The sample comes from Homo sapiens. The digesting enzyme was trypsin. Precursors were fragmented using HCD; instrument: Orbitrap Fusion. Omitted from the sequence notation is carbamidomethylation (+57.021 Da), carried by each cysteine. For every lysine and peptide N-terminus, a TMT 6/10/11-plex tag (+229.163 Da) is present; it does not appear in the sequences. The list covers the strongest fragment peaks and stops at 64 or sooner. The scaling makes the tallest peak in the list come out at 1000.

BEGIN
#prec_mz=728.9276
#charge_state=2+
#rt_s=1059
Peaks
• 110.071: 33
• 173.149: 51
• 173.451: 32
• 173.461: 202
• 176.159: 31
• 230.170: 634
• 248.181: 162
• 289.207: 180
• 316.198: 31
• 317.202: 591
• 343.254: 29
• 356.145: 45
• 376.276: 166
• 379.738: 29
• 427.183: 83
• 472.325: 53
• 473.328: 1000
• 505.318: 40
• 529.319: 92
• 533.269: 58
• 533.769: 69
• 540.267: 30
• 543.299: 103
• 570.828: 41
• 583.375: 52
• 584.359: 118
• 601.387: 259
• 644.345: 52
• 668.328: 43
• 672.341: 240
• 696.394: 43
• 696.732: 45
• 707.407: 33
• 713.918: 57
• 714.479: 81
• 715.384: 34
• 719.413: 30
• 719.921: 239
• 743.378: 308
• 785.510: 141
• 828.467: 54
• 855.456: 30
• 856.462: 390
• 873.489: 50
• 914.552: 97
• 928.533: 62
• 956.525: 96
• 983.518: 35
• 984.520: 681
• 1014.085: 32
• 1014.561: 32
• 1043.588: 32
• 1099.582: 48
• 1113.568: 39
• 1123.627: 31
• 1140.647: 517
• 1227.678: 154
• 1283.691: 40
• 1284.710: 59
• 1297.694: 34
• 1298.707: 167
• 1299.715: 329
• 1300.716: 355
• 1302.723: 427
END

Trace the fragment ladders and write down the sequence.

A neutral mass of 1455.841 Da follows from the precursor at m/z 728.9276 with charge 2+.

y ions, from the C-terminus, starting at water plus a proton (19.018):
y1 376.276: +357.258 = K(+229.16)
y2 473.328: +97.052 = P
y3 601.387: +128.059 = Q
y4 714.479: +113.092 = L/I
y5 785.510: +71.031 = A
y6 914.552: +129.042 = E
y7 1043.588: +129.036 = E
y8 1140.647: +97.059 = P
Between the last y ion and the whole peptide (MH+): 316.20 = S with the terminal +229.16

b-ion ladder, read starting at the N-terminus, from a single proton (1.007):
b1 317.202: +316.195 = S with the terminal +229.16
b3 543.299: +226.097 = a gap, perhaps E + P
b4 672.341: +129.042 = E
b5 743.378: +71.037 = A
b6 856.462: +113.084 = L/I
b7 984.520: +128.058 = Q
End of the b ladder to MH+ - H2O: 454.32 = a gap, perhaps K(+229.16) + P

Spectrum assigned to SPEEAIQPK (calc. 1455.834 Da). The ladders do not distinguish L from I.

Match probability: 99%
Matched peaks:
ion	m/z
y1	376.276
y2	473.328
y3	601.387
y4	714.479
y5	785.510
y6	914.552
y7	1043.588
y8	1140.647
y8++	570.828
b1	317.202
b3	543.299
b4	672.341
b5	743.378
b6	856.462
b7	984.520
y3-H2O	583.375
y3-NH3	584.359
y8-NH3	1123.627
a1	289.207
a4	644.345
a5	715.384
a6	828.467
a7	956.525
p-H2O++	719.921
int(PEE)	356.145
int(PEEA)	427.183
int(PEEAI)	540.267
int(PEEAIQ)	668.328
whole tag	230.170